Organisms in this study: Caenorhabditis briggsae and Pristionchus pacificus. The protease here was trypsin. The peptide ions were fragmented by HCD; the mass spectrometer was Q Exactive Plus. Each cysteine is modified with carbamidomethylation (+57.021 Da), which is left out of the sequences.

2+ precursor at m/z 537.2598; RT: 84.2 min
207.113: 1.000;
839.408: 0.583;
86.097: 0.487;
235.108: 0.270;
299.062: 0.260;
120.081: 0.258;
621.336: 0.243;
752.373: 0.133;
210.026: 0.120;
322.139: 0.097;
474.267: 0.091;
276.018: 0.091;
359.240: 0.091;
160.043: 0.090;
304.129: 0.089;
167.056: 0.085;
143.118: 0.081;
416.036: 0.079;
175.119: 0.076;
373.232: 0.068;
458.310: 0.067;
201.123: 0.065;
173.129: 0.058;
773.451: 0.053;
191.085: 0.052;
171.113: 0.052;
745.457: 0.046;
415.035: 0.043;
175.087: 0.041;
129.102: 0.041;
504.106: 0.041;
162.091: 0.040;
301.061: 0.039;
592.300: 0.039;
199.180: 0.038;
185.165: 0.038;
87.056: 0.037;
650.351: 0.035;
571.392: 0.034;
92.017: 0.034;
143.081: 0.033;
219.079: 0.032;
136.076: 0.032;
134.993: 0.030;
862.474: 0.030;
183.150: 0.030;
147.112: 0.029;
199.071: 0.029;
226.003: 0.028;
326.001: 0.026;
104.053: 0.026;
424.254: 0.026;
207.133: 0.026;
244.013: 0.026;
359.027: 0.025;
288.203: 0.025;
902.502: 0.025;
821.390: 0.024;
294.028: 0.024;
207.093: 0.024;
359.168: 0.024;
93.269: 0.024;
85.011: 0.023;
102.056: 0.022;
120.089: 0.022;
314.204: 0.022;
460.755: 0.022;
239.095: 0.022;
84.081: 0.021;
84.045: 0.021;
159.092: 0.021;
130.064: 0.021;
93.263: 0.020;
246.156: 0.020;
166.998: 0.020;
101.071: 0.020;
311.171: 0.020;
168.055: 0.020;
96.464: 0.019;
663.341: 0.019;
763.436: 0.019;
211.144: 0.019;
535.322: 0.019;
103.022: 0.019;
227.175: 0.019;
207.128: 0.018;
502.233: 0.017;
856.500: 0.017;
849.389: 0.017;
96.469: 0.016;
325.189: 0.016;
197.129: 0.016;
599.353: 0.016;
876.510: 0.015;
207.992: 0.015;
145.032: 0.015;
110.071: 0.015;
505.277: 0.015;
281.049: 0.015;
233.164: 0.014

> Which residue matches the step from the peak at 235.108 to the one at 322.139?
A gap of 87.031 fits serine (S), residue mass 87.032.

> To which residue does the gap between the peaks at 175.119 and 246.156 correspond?
Observed difference: 71.037. Matching residue: alanine (A). Residue mass: 71.037.

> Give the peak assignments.
175.119 -> y1 +R | 246.156 -> y2 +A | 359.240 -> y3 +L | 474.267 -> y4 +D | 621.336 -> y5 +F | 311.171 -> y5++ | 752.373 -> y6 +M | 839.408 -> y7 +S | 235.108 -> b2 +SF | 322.139 -> b3 +S | 821.390 -> y7-H2O | 304.129 -> b3-H2O | 207.113 -> a2 | 191.085 -> SM-CO internal | 219.079 -> SM internal | 86.097 -> imm. L/I | 104.053 -> imm. M | 120.081 -> imm. F

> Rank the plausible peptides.
SFSMFDLAR
Confidence in the match: confident, 99%
Not ruled out: n/a

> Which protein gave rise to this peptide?
Malate synthase (WBGene00094831, A0A8R1YA72, Pristionchus pacificus), residues 359 to 367.

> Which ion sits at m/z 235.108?
Ion: b2. m/z: 235.108. Corresponds to the first 2 residues (SF), charge 1+.

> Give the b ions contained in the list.
b2 and b3.